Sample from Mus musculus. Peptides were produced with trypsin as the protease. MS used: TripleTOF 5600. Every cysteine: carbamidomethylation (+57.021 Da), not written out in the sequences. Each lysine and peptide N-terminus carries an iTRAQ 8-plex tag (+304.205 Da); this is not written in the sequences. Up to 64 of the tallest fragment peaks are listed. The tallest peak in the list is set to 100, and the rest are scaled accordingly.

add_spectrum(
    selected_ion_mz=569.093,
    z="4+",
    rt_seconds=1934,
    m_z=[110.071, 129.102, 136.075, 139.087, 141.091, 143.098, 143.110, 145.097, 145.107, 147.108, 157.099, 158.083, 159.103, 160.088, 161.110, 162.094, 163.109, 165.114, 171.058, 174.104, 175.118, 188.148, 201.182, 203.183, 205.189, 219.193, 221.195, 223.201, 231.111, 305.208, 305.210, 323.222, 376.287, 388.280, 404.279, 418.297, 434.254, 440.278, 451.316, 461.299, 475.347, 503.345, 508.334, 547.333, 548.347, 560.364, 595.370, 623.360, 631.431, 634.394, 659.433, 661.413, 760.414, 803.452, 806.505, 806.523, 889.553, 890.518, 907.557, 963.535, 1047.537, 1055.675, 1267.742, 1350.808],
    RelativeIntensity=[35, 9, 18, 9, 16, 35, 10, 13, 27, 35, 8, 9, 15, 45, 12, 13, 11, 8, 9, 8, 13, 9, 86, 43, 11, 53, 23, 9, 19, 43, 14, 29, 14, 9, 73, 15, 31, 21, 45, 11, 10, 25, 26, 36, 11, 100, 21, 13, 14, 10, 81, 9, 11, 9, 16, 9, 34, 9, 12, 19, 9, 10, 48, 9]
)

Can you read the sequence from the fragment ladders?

The precursor m/z of 569.093 at charge 4+ translates to a neutral mass of 2272.343 Da.

y series, read from the C-terminus, starting from water plus a proton (19.018):
y1 451.316: +432.298 = K(+304.21)
y2 508.334: +57.018 = G
y3 623.360: +115.026 = D
y4 1055.675: +432.315 = K(+304.21)
y6 1267.742: +212.067 = tentatively D + P, order unknown
Between the last y ion and the whole peptide (MH+): 1005.61 = a gap, not read here

From the N-terminus, the b series, with one proton (1.007) as its origin:
b1 404.279: +403.272 = V with the terminal +304.21
b2 503.345: +99.066 = V
b3 560.364: +57.019 = G
b4 659.433: +99.069 = V
b5 806.505: +147.072 = F
b6 907.557: +101.052 = T

Joining the ladders at b 907.557 and y 1267.742: 99.06 = V

That gives VVGVFTV(212.067 Da)KDGK; these steps do not settle the rest.

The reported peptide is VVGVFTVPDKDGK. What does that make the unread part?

PD accounts for the 212.067 gap (calc. 212.080).
Its calculated mass is 2272.356 Da, and the precursor gives 2272.343.

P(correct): 99%
Labelled peaks: 305.21 (intact tag) | 376.29 (a1) | 404.28 (b1) | 451.32 (y1) | 475.35 (a2) | 503.35 (b2) | 508.33 (y2) | 560.36 (b3) | 623.36 (y3) | 659.43 (b4) | 760.41 (internal PDKD) | 806.51 (b5) | 889.55 (b6-H2O) | 907.56 (b6) | 1055.68 (y4) | 1267.74 (y6)